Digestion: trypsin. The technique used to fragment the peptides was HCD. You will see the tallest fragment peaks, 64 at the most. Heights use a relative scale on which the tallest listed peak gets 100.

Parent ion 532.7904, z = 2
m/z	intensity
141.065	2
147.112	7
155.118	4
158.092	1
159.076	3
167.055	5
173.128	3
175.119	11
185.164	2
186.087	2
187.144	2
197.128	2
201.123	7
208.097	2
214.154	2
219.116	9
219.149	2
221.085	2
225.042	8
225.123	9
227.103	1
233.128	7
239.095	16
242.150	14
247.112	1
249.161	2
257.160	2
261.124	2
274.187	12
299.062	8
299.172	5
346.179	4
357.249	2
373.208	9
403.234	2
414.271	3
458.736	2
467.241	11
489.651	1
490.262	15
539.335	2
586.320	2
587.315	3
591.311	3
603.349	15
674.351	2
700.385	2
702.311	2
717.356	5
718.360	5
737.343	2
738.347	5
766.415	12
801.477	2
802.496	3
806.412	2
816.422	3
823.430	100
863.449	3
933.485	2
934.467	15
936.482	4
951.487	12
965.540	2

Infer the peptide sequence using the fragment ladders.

Since the precursor at m/z 532.7904 has charge 2+, its neutral mass is 1063.566 Da.

Reading the y ions from the C-terminus, with water plus a proton (19.018) as the start:
y1 175.119: +156.101 = R
y2 274.187: +99.068 = V
y3 403.234: +129.047 = E
y4 490.262: +87.028 = S
y5 603.349: +113.087 = L/I
y6 766.415: +163.066 = Y
y7 823.430: +57.015 = G
y8 951.487: +128.057 = Q
What remains between the final y ion and the whole peptide (MH+)? 113.09 = L/I

b series read N-terminus first; origin at a proton (1.007):
b2 242.150: +241.143 = possibly L/I + Q (order not shown)
b3 299.172: +57.022 = G

Match: IQGYLSEVR, calculated mass 1063.566 Da. The steps do not tell L from I, so the letters chosen there are not shown by the ladders.

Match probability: 99%
Assigned peaks:
* 158.092 = y1-NH3
* 173.128 = int. LS-CO
* 175.119 = y1
* 186.087 = int. QG
* 201.123 = int. LS
* 214.154 = a2
* 225.123 = b2-NH3
* 242.150 = b2
* 257.160 = y2-NH3
* 274.187 = y2
* 299.172 = b3
* 403.234 = y3
* 467.241 = y8-H2O++
* 490.262 = y4
* 586.320 = y5-NH3
* 603.349 = y5
* 766.415 = y6
* 806.412 = y7-NH3
* 823.430 = y7
* 933.485 = y8-H2O
* 934.467 = y8-NH3
* 951.487 = y8